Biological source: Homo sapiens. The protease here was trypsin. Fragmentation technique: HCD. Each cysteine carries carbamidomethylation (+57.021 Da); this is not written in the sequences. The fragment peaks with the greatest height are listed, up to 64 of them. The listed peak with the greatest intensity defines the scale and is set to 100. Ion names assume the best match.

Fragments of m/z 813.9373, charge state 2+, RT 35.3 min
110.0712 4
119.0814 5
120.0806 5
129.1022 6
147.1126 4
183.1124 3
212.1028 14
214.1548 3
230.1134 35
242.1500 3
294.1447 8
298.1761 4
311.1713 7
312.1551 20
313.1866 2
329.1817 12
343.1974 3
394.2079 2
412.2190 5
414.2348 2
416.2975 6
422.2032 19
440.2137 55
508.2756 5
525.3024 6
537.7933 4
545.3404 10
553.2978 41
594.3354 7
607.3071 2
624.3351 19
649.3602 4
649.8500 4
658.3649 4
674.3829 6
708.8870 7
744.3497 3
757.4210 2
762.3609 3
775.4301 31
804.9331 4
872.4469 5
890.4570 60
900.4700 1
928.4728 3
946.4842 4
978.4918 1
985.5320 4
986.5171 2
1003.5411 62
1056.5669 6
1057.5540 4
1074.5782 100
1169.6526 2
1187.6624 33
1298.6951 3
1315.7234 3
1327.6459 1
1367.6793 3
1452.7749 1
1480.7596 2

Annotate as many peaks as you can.
147.1126	y1
416.2975	y3
545.3404	y4
674.3829	y5
775.4301	y6
890.4570	y7
1003.5411	y8
1074.5782	y9
537.7933	y9(2+)
1187.6624	y10
594.3354	y10(2+)
1315.7234	y11
658.3649	y11(2+)
708.8870	y12(2+)
312.1551	b3
440.2137	b4
553.2978	b5
624.3351	b6
1367.6793	b12
1480.7596	b13
129.1022	y1-H2O
757.4210	y6-H2O
872.4469	y7-H2O
985.5320	y8-H2O
986.5171	y8-NH3
1056.5669	y9-H2O
1057.5540	y9-NH3
1169.6526	y10-H2O
1298.6951	y11-NH3
649.3602	y11-H2O(2+)
649.8500	y11-NH3(2+)
294.1447	b3-H2O
422.2032	b4-H2O
607.3071	b6-NH3
183.1124	a2
412.2190	a4
525.3024	a5
1452.7749	a13
804.9331	prec-H2O(2+)
212.1028	int(TQ-H2O)
214.1548	int(QL-CO)
230.1134	int(TQ)
242.1500	int(QL)
311.1713	int(VTQ-H2O)
313.1866	int(QLA)
329.1817	int(VTQ)
343.1974	int(TQL)
414.2348	int(TQLA)

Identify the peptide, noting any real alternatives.
(-17.03)-QVTQLAIDTEERLK (confident)

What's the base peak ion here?
m/z 1074.5782 is labelled y9, which refers to the last 9 residues (AIDTEERLK), charge 1+.

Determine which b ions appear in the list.
b3, b4, b5, b6, b12 and b13.